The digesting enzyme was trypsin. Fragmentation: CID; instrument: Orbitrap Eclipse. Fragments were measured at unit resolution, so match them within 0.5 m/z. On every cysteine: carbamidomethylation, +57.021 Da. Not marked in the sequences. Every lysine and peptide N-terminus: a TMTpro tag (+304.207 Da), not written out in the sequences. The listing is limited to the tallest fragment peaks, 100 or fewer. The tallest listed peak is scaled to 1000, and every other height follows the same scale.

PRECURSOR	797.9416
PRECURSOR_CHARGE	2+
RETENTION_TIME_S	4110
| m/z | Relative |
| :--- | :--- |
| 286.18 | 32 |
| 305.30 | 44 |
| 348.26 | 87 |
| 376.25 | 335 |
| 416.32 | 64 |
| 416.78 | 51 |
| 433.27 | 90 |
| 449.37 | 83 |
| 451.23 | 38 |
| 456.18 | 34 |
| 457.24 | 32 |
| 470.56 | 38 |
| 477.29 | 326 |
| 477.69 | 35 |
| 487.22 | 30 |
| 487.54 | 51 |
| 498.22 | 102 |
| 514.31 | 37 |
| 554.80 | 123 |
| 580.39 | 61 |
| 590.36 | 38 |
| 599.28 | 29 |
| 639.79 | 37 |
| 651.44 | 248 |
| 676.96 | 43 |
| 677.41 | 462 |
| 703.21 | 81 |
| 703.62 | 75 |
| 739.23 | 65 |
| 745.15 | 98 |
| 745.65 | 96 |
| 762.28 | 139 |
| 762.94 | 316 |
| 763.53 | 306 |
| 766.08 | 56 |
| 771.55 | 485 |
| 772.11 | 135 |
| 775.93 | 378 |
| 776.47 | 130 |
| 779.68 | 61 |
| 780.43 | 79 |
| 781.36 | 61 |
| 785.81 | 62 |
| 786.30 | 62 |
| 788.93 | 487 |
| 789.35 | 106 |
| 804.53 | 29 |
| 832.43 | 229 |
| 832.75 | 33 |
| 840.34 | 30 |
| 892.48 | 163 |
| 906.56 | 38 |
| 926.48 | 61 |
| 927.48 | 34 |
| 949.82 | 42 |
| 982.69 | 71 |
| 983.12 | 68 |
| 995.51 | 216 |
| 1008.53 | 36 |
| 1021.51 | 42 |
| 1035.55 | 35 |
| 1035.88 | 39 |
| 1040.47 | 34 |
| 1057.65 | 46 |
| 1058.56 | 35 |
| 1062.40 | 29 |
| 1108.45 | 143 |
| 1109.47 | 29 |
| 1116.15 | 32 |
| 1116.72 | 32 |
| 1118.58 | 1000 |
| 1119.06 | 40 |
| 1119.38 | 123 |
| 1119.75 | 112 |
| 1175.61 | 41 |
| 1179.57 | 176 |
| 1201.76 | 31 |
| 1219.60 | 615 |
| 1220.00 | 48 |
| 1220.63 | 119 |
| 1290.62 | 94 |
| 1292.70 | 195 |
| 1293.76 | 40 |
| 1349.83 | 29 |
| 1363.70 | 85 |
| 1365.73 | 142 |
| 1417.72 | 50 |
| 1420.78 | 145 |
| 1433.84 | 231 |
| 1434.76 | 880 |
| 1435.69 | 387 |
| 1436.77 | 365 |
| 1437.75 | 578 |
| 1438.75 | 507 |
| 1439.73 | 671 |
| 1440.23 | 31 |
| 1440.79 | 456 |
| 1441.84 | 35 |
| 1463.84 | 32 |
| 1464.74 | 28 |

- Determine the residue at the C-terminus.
  Arginine, symbol R.

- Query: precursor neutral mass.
  1593.869 Da, i.e. (m/z − 1.00728) × 2.

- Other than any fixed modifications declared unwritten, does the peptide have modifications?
  No modifications to list.

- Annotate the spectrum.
  y2-17 (286.18); a1 (348.26); b1 (376.25); y3 (416.32); a2 (449.37); b2 (477.29); y4 (487.22); y6 (763.53); p-18^2 (788.93); b5 (832.43); y7 (892.48); b6 (995.51); y8 (1021.51); b7 (1108.45); b7 13C (1109.47); y9 (1118.58); b8 (1179.57); y10 (1219.60); b9 (1292.70); b9 13C (1293.76); b10 (1420.78)

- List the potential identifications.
  ATPEEYLAIQR (confidence 99%)